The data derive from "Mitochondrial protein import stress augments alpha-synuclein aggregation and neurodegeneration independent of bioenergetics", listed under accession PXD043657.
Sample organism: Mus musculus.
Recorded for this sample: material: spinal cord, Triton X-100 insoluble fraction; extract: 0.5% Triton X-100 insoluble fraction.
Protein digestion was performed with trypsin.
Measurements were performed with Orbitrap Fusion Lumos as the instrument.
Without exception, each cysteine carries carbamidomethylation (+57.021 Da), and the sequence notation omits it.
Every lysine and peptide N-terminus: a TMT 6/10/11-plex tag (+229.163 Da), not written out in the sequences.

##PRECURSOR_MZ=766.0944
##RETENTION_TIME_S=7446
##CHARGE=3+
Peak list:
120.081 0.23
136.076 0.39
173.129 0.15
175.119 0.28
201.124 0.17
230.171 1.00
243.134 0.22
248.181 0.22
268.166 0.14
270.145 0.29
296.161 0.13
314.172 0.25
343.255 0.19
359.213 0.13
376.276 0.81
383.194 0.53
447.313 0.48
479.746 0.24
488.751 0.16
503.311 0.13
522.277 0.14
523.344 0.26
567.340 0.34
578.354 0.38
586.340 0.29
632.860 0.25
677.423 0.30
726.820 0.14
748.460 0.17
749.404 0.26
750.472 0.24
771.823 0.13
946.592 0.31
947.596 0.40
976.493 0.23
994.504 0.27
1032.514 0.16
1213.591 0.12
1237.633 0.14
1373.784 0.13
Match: ENLYGTSLEAIQAVMAK (secure, 99%)
Modified residues: only the fixed ones
Calculated monoisotopic mass: 2295.2550 Da
Precursor error: +2.8 ppm
Explained intensity: 47%
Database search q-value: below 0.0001
From protein: MAGUK p55 subfamily member 3 (Mpp3, O88910)
Position in protein: 459-475
Species: Mus musculus
Measured neutral mass: 2295.261 Da
Order not fixed by the main ion series: N2-L3, G5-S7, L8-Q12
Explained peaks:
Imm-Y	136.076
intact tag	230.171
int(LEA-H2O)	296.161
int(LEA)	314.172
b1	359.213
y1	376.276
y2	447.313
y3	578.354
b3	586.340
y4	677.423
y5	748.460
b4	749.404
b7-H2O	976.493
b7	994.504